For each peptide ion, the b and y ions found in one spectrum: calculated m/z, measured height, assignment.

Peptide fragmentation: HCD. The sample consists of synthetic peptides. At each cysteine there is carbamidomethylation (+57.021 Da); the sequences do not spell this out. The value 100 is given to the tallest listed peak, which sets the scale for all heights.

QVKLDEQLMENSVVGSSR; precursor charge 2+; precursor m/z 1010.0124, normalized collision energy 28
262.151[10] "y2"
406.204[53] "y4"
505.273[39] "y5"
604.341[10] "y6"
691.373[16] "y7"
805.416[13] "y8"
841.441[10] "b7"
896.449[100] "y16 2+"
934.459[63] "y9"
1065.499[61] "y10"
1178.583[34] "y11"
1306.642[16] "y12"
1435.685[12] "y13"
1550.712[12] "y14"

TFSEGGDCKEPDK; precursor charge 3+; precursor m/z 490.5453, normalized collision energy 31
147.113[12] "y1"
249.123[17] "b2"
262.140[5] "y2"
336.155[1] "b3"
359.193[24] "y3"
388.684[14] "y6 2+"
474.708[4] "y8 2+"
488.235[5] "y4"
503.219[39] "y9 2+"
567.740[14] "y10 2+"
611.256[100] "y11 2+"
616.330[3] "y5"
684.790[12] "y12 2+"
776.361[5] "y6"
891.388[3] "y7"
948.409[4] "y8"
1005.431[18] "y9"
1134.473[1] "y10"

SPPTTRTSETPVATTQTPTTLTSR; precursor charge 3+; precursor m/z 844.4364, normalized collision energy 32
175.119[9] "y1"
185.092[21] "b2"
262.151[3] "y2"
282.145[8] "b3"
363.199[8] "y3"
383.193[23] "b4"
388.219[9] "y7 2+"
438.743[2] "y8 2+"
476.283[6] "y4"
484.240[4] "b5"
529.759[11] "b10 2+"
577.330[6] "y5"
578.286[12] "b11 2+"
627.820[11] "b12 2+"
663.338[9] "b13 2+"
678.378[6] "y6"
713.862[4] "b14 2+"
741.389[3] "b7"
775.431[100] "y7"
828.415[4] "b16 2+"
828.421[4] "b8"
876.479[39] "y8"
957.464[10] "b9"
1004.537[30] "y9"
1058.511[24] "b10"
1105.585[15] "y10"
1174.109[7] "y22 2+"
1206.632[17] "y11"
1254.632[9] "b12"
1277.670[13] "y12"
1325.670[12] "b13"
1376.738[3] "y13"

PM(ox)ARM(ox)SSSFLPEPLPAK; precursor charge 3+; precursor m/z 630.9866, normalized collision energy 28
147.113[6] "y1"
218.150[1] "y2"
245.095[4] "b2"
263.173[1] "y5 2+"
315.203[26] "y3"
353.654[1] "b6 2+"
376.221[41] "y7 2+"
397.170[3] "b7 2+"
428.287[1] "y4"
432.763[6] "y8 2+"
440.686[11] "b8 2+"
514.220[39] "b9 2+"
525.340[31] "y5"
570.762[26] "b10 2+"
654.382[5] "y6"
683.810[5] "b12 2+"
751.435[100] "y7"
788.414[2] "y14 2+"
823.932[3] "y15 2+"
864.519[7] "y8"
880.365[7] "b8"
897.450[6] "y16 2+"
1011.587[3] "y9"
1027.434[18] "b9"
1098.619[2] "y10"
1140.518[15] "b10"

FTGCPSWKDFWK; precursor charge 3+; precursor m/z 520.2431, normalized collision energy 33
147.113[24] "y1"
249.123[22] "b2"
333.192[15] "y2"
362.195[1] "y5 2+"
455.235[2] "y6 2+"
466.175[1] "b4"
480.261[18] "y3"
498.751[7] "y7 2+"
540.234[2] "b9 2+"
547.277[100] "y8 2+"
595.287[16] "y4"
627.292[21] "y9 2+"
655.803[35] "y10 2+"
706.327[38] "y11 2+"
723.382[14] "y5"
909.462[13] "y6"
996.494[13] "y7"
1079.462[4] "b9"
1093.547[74] "y8"
1253.577[1] "y9"
1310.599[1] "y10"

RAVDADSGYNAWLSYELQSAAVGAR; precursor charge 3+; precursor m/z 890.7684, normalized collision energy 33
175.119[39] "y1"
246.156[12] "y2"
303.178[70] "y3"
402.246[22] "y4"
442.241[24] "b4"
468.215[9] "b9 2+"
473.283[28] "y5"
525.236[18] "b10 2+"
544.320[36] "y6"
560.755[60] "b11 2+"
628.305[38] "b6"
631.352[75] "y7"
653.794[25] "b12 2+"
710.336[13] "b13 2+"
715.337[10] "b7"
759.411[82] "y8"
772.358[38] "b8"
872.495[74] "y9"
935.422[32] "b9"
1001.537[55] "y10"
1049.465[25] "b10"
1120.502[100] "b11"
1164.601[39] "y11"
1251.633[86] "y12"
1306.581[29] "b12"
1364.717[37] "y13"
1419.665[16] "b13"

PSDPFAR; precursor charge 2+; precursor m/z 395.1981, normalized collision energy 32
175.119[11] "y1"
185.092[7] "b2"
245.642[1] "y4 2+"
246.156[1] "y2"
300.119[6] "b3"
393.224[3] "y3"
490.277[100] "y4"
605.304[6] "y5"
692.336[28] "y6"

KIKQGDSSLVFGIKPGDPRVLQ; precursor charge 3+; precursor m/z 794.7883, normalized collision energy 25
147.076[17] "y1"
242.186[3] "b2"
260.160[3] "y2"
370.281[3] "b3"
441.246[2] "y8 2+"
505.293[4] "y9 2+"
612.383[98] "y5"
630.851[3] "b12 2+"
663.880[3] "y12 2+"
670.388[2] "b6"
687.393[8] "b13 2+"
751.440[9] "b14 2+"
856.988[2] "y16 2+"
881.484[20] "y8"
885.991[100] "b17 2+"
943.013[5] "y18 2+"
1007.042[5] "y19 2+"
1009.579[2] "y9"
1056.605[4] "b10"
1071.089[2] "y20 2+"
1373.779[4] "b13"

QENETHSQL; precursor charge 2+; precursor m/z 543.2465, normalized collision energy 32
132.102[65] "y1"
258.108[39] "b2"
260.160[33] "y2"
413.670[30] "b7 2+"
477.699[42] "b8 2+"
484.251[65] "y4"
585.299[97] "y5"
714.342[46] "y6"
826.333[43] "b7"
828.385[100] "y7"
957.427[39] "y8"

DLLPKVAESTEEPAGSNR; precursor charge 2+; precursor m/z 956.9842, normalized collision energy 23
175.119[1] "y1"
229.118[7] "b2"
342.202[2] "b3"
433.215[2] "y4"
567.350[2] "b5"
601.305[19] "y6"
666.419[11] "b6"
730.348[7] "y7"
737.456[4] "b7"
786.387[100] "y15 2+"
842.929[15] "y16 2+"
859.390[4] "y8"
866.498[8] "b8"
899.471[25] "y17 2+"
953.530[1] "b9"
960.438[4] "y9"
1047.470[12] "y10"
1054.578[2] "b10"
1176.513[7] "y11"
1183.620[4] "b11"
1247.550[17] "y12"
1312.663[11] "b12"
1346.618[8] "y13"
1571.766[5] "y15"

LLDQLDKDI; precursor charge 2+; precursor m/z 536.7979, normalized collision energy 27
132.102[18] "y1"
227.175[37] "b2"
247.129[7] "y2"
342.202[9] "b3"
375.224[15] "y3"
423.714[3] "y7 2+"
470.261[7] "b4"
471.251[7] "b8 2+"
480.256[8] "y8 2+"
490.251[23] "y4"
583.345[3] "b5"
603.335[21] "y5"
731.393[15] "y6"
846.420[100] "y7"
941.494[27] "b8"
959.504[23] "y8"

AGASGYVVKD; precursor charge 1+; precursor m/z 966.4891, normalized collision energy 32
129.066[3] "b2"
200.103[6] "b3"
262.140[65] "y2"
287.135[11] "b4"
344.156[31] "b5"
361.208[35] "y3"
460.277[26] "y4"
507.220[100] "b6"
606.288[76] "b7"
623.340[8] "y5"
680.361[9] "y6"
705.357[19] "b8"
767.393[7] "y7"
833.452[3] "b9"
838.430[3] "y8"
895.452[3] "y9"